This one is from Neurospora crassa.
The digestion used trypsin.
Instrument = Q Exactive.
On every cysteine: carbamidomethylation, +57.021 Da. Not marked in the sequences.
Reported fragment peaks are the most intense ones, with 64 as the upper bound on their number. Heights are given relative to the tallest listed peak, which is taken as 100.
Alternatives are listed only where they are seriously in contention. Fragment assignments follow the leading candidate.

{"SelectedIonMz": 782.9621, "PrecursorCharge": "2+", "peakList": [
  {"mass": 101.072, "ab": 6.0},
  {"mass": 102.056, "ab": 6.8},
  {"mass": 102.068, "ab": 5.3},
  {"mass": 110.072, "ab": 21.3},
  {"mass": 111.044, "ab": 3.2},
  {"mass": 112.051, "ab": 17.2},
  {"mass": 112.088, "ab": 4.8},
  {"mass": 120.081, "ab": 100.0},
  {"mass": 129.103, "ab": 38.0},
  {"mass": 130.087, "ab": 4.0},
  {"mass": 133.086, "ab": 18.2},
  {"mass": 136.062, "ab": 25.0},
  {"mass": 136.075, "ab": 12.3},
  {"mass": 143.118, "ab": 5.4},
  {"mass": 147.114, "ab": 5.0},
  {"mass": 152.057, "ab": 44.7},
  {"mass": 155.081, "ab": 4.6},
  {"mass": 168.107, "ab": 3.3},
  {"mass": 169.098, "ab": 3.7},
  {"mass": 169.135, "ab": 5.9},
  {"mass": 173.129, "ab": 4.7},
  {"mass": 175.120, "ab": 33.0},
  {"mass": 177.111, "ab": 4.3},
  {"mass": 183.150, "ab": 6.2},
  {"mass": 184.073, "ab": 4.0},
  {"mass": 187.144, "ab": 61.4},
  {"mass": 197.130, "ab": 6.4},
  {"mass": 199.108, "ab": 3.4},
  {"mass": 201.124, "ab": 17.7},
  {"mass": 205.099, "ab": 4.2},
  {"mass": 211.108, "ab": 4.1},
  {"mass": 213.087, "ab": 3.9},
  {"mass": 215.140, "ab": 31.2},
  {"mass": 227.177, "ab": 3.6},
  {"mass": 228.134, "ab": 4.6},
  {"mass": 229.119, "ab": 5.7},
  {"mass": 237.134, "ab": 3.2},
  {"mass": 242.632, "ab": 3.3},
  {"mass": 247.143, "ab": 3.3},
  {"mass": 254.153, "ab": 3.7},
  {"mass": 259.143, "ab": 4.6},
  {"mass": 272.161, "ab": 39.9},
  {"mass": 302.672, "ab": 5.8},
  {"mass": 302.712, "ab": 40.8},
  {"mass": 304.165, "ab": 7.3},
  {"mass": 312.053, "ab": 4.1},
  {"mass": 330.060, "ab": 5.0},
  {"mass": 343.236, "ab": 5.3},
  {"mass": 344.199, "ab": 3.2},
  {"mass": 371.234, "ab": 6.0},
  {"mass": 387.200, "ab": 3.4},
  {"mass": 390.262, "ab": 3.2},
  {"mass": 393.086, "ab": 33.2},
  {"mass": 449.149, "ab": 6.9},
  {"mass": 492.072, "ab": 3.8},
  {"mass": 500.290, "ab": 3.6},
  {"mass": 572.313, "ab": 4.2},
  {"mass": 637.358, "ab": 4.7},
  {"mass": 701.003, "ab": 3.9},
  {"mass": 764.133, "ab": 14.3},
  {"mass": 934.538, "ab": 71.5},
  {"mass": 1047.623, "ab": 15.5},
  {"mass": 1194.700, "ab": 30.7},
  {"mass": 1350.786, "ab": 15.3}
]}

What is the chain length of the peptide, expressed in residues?
The peptide has 14 residues.

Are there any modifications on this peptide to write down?
None.

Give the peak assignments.
112.088,imm. R-NH3
120.081,imm. F
173.129,LS-CO internal
175.120,y1
187.144,a2
197.130,b2-H2O
201.124,LS internal
215.140,b2
247.143,VF internal
254.153,b3-H2O
259.143,y2-NH3
272.161,b3
304.165,GVF internal
343.236,a4
371.234,b4
500.290,b5-H2O
934.538,y8
1047.623,y9
1194.700,y10
1350.786,y12

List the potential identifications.
TIGVFLPLSTFITR
Conf.: 0.99

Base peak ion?
It is imm. F at m/z 120.081: the immonium ion of phenylalanine.

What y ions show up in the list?
y1, y8, y9, y10 and y12.

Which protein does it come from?
Pyruvate dehydrogenase X component (NCU00050, Q7RWS2), residues 288 to 301.